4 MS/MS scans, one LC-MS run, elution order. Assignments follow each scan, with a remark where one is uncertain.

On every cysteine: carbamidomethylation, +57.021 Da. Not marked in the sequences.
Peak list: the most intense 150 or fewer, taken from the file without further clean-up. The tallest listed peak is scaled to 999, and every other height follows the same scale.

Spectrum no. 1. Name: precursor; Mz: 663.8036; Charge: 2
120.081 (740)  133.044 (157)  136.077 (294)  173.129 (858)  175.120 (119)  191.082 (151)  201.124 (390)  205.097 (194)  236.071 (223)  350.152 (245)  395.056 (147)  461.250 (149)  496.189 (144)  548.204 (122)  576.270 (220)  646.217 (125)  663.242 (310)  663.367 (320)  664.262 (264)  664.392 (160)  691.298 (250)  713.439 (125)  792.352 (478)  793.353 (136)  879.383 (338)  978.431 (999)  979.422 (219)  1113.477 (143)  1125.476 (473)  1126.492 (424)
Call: SIFGETDDQTGR at M+1
Estimated probability: 99%
Annotation: 120.081 -> immonium F, 173.129 -> a2, 175.120 -> y1, 201.124 -> b2, 205.097 -> int. FG, 461.250 -> y4, 576.270 -> y5, 691.298 -> y6, 792.352 -> y7, 793.353 -> y7 iso1, 978.431 -> y9, 1125.476 -> y10

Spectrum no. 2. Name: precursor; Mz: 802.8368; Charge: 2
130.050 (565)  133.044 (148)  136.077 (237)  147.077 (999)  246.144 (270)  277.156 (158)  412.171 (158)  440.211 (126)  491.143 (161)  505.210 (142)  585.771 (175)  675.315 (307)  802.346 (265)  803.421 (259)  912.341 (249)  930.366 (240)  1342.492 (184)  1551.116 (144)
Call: IYYNCDTPACTVQ
Estimated probability: 90%
Annotation: 130.050 -> y1-NH3, 133.044 -> immonium C(cam), 136.077 -> immonium Y, 147.077 -> y1, 246.144 -> y2, 277.156 -> b2, 440.211 -> b3, 675.315 -> y6, 912.341 -> b7-H2O, 930.366 -> b7, 1342.492 -> b11-NH3

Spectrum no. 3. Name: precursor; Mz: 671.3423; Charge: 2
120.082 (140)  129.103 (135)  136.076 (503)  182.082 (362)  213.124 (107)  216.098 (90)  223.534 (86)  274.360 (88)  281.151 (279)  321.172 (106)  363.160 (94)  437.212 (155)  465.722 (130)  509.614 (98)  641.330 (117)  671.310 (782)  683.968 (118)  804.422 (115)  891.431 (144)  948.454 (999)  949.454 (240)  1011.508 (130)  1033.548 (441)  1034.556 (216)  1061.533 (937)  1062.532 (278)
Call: RTAPNTYSGIVY
Estimated probability: 90%
Annotation: 136.076 -> immonium Y, 182.082 -> y1, 216.098 -> int. NT, 281.151 -> y2, 321.172 -> b6 2+, 437.212 -> b8-H2O 2+, 465.722 -> b9-H2O 2+, 641.330 -> b6, 891.431 -> b8, 948.454 -> b9, 949.454 -> b9 iso1, 1033.548 -> a10, 1034.556 -> a10 iso1, 1061.533 -> b10, 1062.532 -> b10 iso1

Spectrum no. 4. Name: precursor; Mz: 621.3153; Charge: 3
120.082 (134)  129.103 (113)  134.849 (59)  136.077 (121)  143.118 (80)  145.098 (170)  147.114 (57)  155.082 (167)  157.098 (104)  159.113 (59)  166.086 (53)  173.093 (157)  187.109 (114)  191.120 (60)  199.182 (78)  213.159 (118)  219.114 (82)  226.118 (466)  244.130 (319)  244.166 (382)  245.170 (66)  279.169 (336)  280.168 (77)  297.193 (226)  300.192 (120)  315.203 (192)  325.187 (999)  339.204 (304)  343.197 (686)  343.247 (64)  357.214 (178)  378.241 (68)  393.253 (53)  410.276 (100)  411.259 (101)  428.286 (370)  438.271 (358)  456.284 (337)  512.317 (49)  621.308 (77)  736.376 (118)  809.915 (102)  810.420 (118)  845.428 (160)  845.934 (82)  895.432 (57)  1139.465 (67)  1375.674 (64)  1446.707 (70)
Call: ATAFAVATYANDLSSIPK and a sodium ion in place of a proton (+21.982 Da), position not fixed by the fragments
Estimated probability: 40%
Annotation: 120.082 -> immonium F, 129.103 -> y1-H2O, 136.077 -> immonium Y, 145.098 -> a2, 147.114 -> y1, 155.082 -> b2-H2O, 173.093 -> b2, 226.118 -> b3-H2O, 244.130 -> b3, 244.166 -> y2, 245.170 -> y2 iso1, 343.197 -> int. AVAT, 736.376 -> y14 2+, 809.915 -> y15 2+, 810.420 -> y15 2+ iso1, 845.428 -> y16 2+, 845.934 -> y16 2+ iso1

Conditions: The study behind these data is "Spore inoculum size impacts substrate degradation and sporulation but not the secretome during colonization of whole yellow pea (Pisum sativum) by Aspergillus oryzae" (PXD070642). Organisms in this study: Lathyrus oleraceus and Aspergillus oryzae RIB40. Peptides were generated by digestion with trypsin. Source instrument: Orbitrap Exploris 480.